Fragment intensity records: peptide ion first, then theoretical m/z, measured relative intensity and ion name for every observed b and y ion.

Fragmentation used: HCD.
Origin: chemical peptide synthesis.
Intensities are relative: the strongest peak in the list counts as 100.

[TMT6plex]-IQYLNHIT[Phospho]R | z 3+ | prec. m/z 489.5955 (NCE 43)
175.12:22.0 <y1>
343.25:50.0 <b1>
471.31:100.0 <b2>
634.38:33.0 <b3>
747.46:6.0 <b4>
861.50:5.0 <b5>

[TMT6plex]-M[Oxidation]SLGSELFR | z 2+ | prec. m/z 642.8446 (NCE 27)
175.12:100.0 <y1>
322.19:10.0 <y2>
377.21:29.0 <b1>
435.27:64.0 <y3>
464.24:7.0 <b2>
564.31:5.0 <y4>
577.32:10.0 <b3>
708.37:18.0 <y6>
821.45:21.0 <y7>
850.42:45.0 <b6>
908.48:30.0 <y8>
963.50:29.0 <b7>
1110.57:20.0 <b8>

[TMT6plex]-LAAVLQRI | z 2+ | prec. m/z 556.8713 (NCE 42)
132.10:5.0 <y1>
288.20:8.0 <y2>
343.25:38.0 <b1>
414.29:32.0 <b2>
416.26:9.0 <y3>
485.33:91.0 <b3>
491.32:8.0 <b7^2>
529.35:6.0 <y4>
584.40:100.0 <b4>
628.41:4.0 <y5>
697.48:30.0 <b5>
699.45:8.0 <y6>
770.49:29.0 <y7>
825.54:9.0 <b6>

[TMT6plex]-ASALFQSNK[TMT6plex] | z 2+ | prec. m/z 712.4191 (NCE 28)
301.21:81.0 <b1>
376.28:59.0 <y1>
388.24:37.0 <b2>
459.28:71.0 <b3>
490.32:26.0 <y2>
572.36:100.0 <b4>
577.35:77.0 <y3>
705.41:81.0 <y4>
719.43:68.0 <b5>
847.49:46.0 <b6>
852.48:82.0 <y5>
934.52:16.0 <b7>
965.56:32.0 <y6>
1036.60:14.0 <y7>
1048.56:14.0 <b8>
1123.63:42.0 <y8>

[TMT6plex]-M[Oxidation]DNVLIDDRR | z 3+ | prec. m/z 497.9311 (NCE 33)
166.11:100.0 <y2^2>
175.12:29.0 <y1>
223.63:86.0 <y3^2>
331.22:17.0 <y2>
337.68:9.0 <y5^2>
377.21:2.0 <b1>
394.22:11.0 <y6^2>
443.76:2.0 <y7^2>
446.25:7.0 <y3>
492.23:6.0 <b2>
500.78:23.0 <y8^2>
558.29:11.0 <y9^2>
561.27:10.0 <y4>
606.28:23.0 <b3>
674.36:9.0 <y5>
705.34:23.0 <b4>
787.44:2.0 <y6>
818.43:5.0 <b5>
1046.54:4.0 <b7>
1161.57:4.0 <b8>

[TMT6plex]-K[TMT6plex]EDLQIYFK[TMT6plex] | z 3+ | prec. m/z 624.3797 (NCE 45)
294.22:3.0 <b1^2>
358.74:7.0 <b2^2>
376.28:26.0 <y1>
416.25:100.0 <b3^2>
472.79:11.0 <b4^2>
523.34:34.0 <y2>
536.82:29.0 <b5^2>
587.43:4.0 <b1>
593.37:3.0 <b6^2>
686.41:18.0 <y3>
716.47:2.0 <b2>
799.49:5.0 <y4>
831.50:20.0 <b3>
927.55:1.0 <y5>
944.58:5.0 <b4>
1040.63:1.0 <y6>
1072.64:6.0 <b5>

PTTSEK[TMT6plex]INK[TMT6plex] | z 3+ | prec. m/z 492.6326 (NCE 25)
199.11:20.0 <b2>
300.16:2.0 <b3>
376.28:12.0 <y1>
387.19:2.0 <b4>
437.25:25.0 <b6^2>
480.83:16.0 <y4^2>
490.32:28.0 <y2>
493.79:18.0 <b7^2>
516.23:3.0 <b5>
545.36:14.0 <y5^2>
550.81:4.0 <b8^2>
588.87:35.0 <y6^2>
603.40:14.0 <y3>
639.40:100.0 <y7^2>
689.92:55.0 <y8^2>